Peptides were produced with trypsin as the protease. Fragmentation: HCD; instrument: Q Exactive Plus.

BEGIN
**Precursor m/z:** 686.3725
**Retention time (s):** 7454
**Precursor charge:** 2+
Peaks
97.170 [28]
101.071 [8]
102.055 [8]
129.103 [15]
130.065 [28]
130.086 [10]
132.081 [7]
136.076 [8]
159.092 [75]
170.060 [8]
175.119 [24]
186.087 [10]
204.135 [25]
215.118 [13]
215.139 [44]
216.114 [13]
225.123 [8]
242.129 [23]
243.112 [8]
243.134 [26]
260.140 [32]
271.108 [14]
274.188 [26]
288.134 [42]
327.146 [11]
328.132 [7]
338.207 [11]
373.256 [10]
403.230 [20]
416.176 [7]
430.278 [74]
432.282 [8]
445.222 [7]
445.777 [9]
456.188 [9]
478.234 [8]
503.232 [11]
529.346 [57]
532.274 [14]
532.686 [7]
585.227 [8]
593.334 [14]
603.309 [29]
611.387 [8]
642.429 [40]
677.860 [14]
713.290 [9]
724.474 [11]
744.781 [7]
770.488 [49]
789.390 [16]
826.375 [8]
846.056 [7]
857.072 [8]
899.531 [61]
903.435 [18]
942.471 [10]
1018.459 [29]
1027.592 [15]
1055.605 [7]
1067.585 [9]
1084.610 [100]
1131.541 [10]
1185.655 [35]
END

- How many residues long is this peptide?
  The peptide is 12 residues long.

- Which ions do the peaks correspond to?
  175.119	y1
274.188	y2
373.256	y3
430.278	y4
529.346	y5
642.429	y6
770.488	y7
899.531	y8
1027.592	y9
1084.610	y10
1185.655	y11
593.334	y11^2+
288.134	b2
942.471	b8
1067.585	y10-NH3
327.146	b3-H2O
456.188	b4-NH3
585.227	b5-NH3
713.290	b6-NH3
826.375	b7-NH3
260.140	a2
677.860	p-NH3^2+
186.087	int. GQ
416.176	int. TGQE
101.071	Q immonium
102.055	E immonium
159.092	W immonium

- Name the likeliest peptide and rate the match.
  WTGQEQLVGVVR
Estimated probability: 0.99
Next best: none
Probable second peptide in the scan: ELLDNWAEAQGK (2+, m/z 687.34): y2 204.135, b2 243.134, y4 403.230, y5 532.274, y6 603.309, y7 789.390, y8 903.435, y9 1018.459, y10 1131.541